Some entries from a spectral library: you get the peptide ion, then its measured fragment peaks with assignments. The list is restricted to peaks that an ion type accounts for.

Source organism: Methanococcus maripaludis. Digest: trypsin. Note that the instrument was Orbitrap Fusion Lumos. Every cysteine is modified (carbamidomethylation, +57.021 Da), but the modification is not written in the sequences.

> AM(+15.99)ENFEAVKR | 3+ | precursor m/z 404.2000
102.054 / 22 = immonium E
120.080 / 62 = immonium F
155.081 / 29 = b2-CH4SO
175.118 / 68 = y1
219.079 / 13 = b2
226.081 / 14 = internal EN-H2O
237.162 / 15 = y4^2+
244.092 / 12 = internal EN
277.118 / 9 = internal FE
286.187 / 14 = y2-NH3
292.678 / 11 = y5-H2O^2+
303.213 / 49 = y2
375.218 / 14 = y6^2+
382.867 / 30 = precursor-CH4SO^3+
398.165 / 15 = b4-CH4SO
402.281 / 45 = y3
432.239 / 11 = y7^2+
473.318 / 100 = y4
487.755 / 22 = y8-H2O^2+
496.760 / 13 = y8^2+
545.233 / 19 = b5-CH4SO
584.349 / 13 = y5-H2O
602.359 / 55 = y5
749.426 / 35 = y6
863.467 / 14 = y7
Est. probability: 0.99

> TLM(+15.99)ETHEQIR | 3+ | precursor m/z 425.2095
102.054 / 11 = immonium E
110.071 / 36 = immonium H
175.118 / 38 = y1
187.143 / 100 = a2
215.138 / 9 = b2
288.203 / 12 = y2
341.685 / 20 = y5^2+
392.209 / 15 = y6^2+
416.262 / 20 = y3
498.250 / 21 = y8-CH4SO^2+
530.249 / 23 = y8^2+
545.305 / 33 = y4
682.363 / 24 = y5
783.413 / 20 = y6
912.454 / 12 = y7
Est. probability: 0.99

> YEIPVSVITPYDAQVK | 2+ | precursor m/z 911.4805
136.075 / 32 = immonium Y
169.132 / 34 = internal PV-CO
197.127 / 20 = internal PV
265.117 / 47 = a2
266.150 / 15 = internal PVS-H2O
284.159 / 27 = internal PVS
293.112 / 100 = b2
376.150 / 14 = internal PYD
383.228 / 24 = internal PVSV
445.275 / 18 = y4
674.309 / 10 = internal PYDAQV
820.418 / 65 = y7
921.463 / 52 = y8
1034.546 / 57 = y9
1133.619 / 25 = y10
1220.646 / 44 = y11
1319.715 / 13 = y12
1416.770 / 52 = y13
Est. probability: 0.99